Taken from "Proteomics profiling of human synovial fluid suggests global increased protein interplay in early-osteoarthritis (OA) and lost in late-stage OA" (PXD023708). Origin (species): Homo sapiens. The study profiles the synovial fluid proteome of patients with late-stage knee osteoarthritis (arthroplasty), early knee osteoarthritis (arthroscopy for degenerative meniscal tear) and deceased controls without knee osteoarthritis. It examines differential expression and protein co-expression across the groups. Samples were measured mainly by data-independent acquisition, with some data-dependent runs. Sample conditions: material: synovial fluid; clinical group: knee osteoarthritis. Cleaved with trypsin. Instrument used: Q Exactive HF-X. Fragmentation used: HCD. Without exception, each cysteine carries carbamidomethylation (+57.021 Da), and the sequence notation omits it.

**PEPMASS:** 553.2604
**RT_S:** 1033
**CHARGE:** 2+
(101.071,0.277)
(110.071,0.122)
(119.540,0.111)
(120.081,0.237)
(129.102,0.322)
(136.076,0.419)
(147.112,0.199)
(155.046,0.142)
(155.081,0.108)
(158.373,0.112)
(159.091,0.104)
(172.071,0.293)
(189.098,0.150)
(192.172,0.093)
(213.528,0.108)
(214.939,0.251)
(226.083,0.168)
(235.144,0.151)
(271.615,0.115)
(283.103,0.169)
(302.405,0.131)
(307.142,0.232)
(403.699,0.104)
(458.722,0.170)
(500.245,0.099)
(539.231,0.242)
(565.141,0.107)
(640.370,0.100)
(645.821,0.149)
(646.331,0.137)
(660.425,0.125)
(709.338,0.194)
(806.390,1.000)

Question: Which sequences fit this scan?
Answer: GNQPGLTMCK (confidence 99%)

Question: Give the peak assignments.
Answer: y7 (806.390), y1-H2O (129.102), b2 (172.071), Q immonium (101.071), y4 (539.231), y2 (307.142), y1 (147.112), y6 (709.338), y8-H2O(2+) (458.722), b3-NH3 (283.103), b2-NH3 (155.046), internal-PG (155.081), y7(2+) (403.699)

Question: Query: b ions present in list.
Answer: b2.

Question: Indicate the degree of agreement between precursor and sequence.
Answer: Calc. m/z 553.2601, error +0.6 ppm.

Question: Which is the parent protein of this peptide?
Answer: Ceruloplasmin (CP, P00450), residues 629 to 638.